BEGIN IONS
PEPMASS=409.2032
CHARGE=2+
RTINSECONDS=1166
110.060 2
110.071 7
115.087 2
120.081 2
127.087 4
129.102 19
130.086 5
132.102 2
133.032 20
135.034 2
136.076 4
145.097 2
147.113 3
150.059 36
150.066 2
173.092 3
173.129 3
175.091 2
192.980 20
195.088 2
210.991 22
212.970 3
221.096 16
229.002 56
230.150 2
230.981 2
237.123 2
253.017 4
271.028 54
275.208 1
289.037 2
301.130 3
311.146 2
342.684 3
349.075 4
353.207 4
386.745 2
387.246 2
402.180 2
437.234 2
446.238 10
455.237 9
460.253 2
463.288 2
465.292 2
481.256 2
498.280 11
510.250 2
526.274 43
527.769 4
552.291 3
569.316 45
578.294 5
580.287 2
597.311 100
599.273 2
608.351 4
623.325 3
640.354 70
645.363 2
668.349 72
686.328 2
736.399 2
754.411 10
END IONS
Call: RGPSGAAAM, probability 98%
PTMs: none | Explained intensity: 55% | Backbone bonds with an ion: 4 of 8 | Taxon: Homo sapiens | Precursor neutral mass: 816.392 Da
Peaks accounted for: 150.059 = y1; 221.096 = y2; 455.237 = b5; 498.280 = a6; 526.274 = b6; 569.316 = a7; 580.287 = b7-NH3; 597.311 = b7; 640.354 = a8; 668.349 = b8

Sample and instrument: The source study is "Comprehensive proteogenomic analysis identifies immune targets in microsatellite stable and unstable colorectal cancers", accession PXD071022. Organism of origin: Homo sapiens. Sample conditions: material: primary tumor tissue (colon); clinical group: colorectal adenocarcinoma; extract: HLA class I peptides (W6/32 immunoprecipitation). Data were acquired on peptides that had not been treated with a protease. Which instrument? Orbitrap Ascend.